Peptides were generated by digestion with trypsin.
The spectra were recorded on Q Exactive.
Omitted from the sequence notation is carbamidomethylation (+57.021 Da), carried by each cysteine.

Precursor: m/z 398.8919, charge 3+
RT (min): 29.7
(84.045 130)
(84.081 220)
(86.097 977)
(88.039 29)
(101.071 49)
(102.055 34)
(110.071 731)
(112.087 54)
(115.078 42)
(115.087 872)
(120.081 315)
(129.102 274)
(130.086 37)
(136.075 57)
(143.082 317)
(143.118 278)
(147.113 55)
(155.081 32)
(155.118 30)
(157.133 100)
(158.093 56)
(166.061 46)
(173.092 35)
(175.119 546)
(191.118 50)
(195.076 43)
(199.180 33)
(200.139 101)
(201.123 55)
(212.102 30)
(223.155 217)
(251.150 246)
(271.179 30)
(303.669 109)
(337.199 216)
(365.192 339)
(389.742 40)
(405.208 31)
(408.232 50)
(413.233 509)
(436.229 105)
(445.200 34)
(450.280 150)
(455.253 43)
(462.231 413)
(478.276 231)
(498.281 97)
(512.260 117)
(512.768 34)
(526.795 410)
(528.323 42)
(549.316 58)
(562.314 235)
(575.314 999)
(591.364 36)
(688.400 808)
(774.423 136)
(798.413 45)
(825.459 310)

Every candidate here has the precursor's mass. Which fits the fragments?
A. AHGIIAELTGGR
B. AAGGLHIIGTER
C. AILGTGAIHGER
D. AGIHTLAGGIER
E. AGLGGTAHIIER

B - AAGGLHIIGTER.

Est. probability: 99%
Fragment ions:
m/z 84.045: immonium E-H2O
m/z 86.097: immonium L/I
m/z 102.055: immonium E
m/z 110.071: immonium H
m/z 112.087: immonium R-NH3
m/z 115.087: a2
m/z 143.082: b2
m/z 158.093: y1-NH3
m/z 175.119: y1
m/z 223.155: int LH-CO
m/z 251.150: int LH
m/z 365.192: int GGLH
m/z 405.208: y3
m/z 413.233: y7++
m/z 445.200: y4-NH3
m/z 462.231: y4
m/z 498.281: y9++
m/z 526.795: y10++
m/z 562.314: y11++
m/z 575.314: y5
m/z 688.400: y6
m/z 825.459: y7